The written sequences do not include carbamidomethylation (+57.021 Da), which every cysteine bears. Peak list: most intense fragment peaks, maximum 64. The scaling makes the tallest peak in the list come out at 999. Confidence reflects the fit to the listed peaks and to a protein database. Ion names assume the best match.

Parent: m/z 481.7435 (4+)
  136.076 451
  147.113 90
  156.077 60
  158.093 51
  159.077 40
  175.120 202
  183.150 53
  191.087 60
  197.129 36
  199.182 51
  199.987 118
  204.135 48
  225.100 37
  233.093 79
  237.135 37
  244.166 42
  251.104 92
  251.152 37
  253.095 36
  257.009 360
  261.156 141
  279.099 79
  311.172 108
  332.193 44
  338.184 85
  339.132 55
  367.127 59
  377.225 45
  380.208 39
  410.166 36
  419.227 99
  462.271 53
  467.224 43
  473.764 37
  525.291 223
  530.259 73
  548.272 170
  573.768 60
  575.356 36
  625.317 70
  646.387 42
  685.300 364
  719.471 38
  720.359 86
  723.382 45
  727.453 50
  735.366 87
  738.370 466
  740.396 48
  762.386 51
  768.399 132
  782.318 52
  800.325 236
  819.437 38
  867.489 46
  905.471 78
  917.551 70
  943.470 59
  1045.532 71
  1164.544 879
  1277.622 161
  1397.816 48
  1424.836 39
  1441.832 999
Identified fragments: y1 147.113; y2 204.135; y3 261.156; y4 332.193; y5 419.227; y6 548.272; b8 768.399; b9 905.471; b12 1164.544; b13 1277.622; y6-H2O 530.259; b2-NH3 237.135; b12-H2O^2+ 573.768; TVH internal 338.184; ETVH internal 467.224
Best candidate: RPGAGETVHGSDLVESAGGK, probability 99%
Modified residues: none
Elemental formula: C79H130N26O30
Calculated monoisotopic mass: 1922.9446 Da
Mass error: +0.1 ppm
Matched intensity: 28%
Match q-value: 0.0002
From protein: Ribokinase (rbsK, A0ABY3Z6T1)
Position in protein: 26-45
Taxon: Streptomyces rimosus
Residues whose order the peaks leave open: R1-V8, G10-D12

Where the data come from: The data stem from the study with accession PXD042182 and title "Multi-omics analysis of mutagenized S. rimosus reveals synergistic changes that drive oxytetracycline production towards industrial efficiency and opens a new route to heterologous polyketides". Source species: Streptomyces rimosus subsp. rimosus. Recorded for this sample: material: cells. The protease here was trypsin. Instrument = Q Exactive HF. Note that fragments of known charge are reported as if singly charged.